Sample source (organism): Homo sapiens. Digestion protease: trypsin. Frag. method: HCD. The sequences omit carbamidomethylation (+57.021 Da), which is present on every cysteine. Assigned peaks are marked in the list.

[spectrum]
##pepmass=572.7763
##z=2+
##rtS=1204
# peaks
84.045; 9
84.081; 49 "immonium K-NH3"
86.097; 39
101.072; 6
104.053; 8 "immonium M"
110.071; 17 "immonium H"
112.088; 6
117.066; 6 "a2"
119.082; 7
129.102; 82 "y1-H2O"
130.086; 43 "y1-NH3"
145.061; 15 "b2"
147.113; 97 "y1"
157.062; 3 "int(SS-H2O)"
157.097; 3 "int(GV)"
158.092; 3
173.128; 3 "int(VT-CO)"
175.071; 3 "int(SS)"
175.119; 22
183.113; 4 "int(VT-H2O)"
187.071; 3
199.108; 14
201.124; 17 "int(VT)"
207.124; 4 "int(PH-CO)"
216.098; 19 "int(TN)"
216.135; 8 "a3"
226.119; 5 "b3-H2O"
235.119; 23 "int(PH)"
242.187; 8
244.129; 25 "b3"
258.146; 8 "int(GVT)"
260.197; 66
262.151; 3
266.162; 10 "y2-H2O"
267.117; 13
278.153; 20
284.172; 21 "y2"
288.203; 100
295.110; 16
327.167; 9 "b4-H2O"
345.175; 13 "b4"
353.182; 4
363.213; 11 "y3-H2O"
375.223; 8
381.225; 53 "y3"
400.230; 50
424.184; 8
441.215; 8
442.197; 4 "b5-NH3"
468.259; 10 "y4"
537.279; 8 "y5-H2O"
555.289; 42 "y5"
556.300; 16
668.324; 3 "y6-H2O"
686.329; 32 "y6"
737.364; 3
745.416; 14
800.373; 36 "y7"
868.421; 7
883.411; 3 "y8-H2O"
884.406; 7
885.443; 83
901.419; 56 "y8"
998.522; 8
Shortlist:
- SGVTNMSSPHK (almost certain)
Explained intensity: 58%
Bond coverage: 9 of 10
From protein: TBC1 domain family member 13 (TBC1D13, Q9NVG8)
Taxon: Homo sapiens
Residues whose order the peaks leave open: S1-G2